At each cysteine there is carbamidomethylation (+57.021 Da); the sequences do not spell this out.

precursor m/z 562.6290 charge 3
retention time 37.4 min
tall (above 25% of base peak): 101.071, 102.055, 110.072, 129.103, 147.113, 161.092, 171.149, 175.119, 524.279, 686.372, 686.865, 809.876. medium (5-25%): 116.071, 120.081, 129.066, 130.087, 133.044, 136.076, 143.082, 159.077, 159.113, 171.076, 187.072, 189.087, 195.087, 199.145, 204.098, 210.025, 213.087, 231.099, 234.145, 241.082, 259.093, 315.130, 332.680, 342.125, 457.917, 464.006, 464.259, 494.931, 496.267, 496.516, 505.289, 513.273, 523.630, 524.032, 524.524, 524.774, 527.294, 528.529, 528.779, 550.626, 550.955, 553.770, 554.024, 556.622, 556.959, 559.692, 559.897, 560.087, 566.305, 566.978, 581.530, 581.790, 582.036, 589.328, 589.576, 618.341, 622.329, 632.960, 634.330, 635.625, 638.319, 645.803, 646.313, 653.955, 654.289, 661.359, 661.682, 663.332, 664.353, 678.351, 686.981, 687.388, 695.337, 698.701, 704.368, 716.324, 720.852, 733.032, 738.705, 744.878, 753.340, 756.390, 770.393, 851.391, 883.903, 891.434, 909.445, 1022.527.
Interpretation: SRVGFSTSSLHSHGVK
Confidence: 90%
Modified residues: none
Molecular formula: C72H116N24O23
Calculated monoisotopic mass: 1684.8645 Da
Precursor error: +0.4 ppm
Matched intensity: 24%
Order not fixed by the main ion series: S1-S6, T7-S9, S12-G14
Assignments: 147.113 = y1; 527.294 = y5; 664.353 = y6; 332.680 = y6^2; 634.330 = b6; 909.445 = b9; 1022.527 = b10; 720.852 = b14^2; 770.393 = b15^2; 129.103 = y1-18; 130.087 = y1-17; 663.332 = y13-18^2; 891.434 = b9-18; 556.622 = p-18^3; 556.959 = p-17^3; 110.072 = imm H; 120.081 = imm F

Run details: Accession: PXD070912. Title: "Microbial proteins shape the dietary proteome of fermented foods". Experimental condition: material: tempeh; extract: SDS lysate, S-Trap tryptic peptides. Peptides were produced with trypsin as the protease. Instrument: Orbitrap Exploris 480; fragmentation: HCD.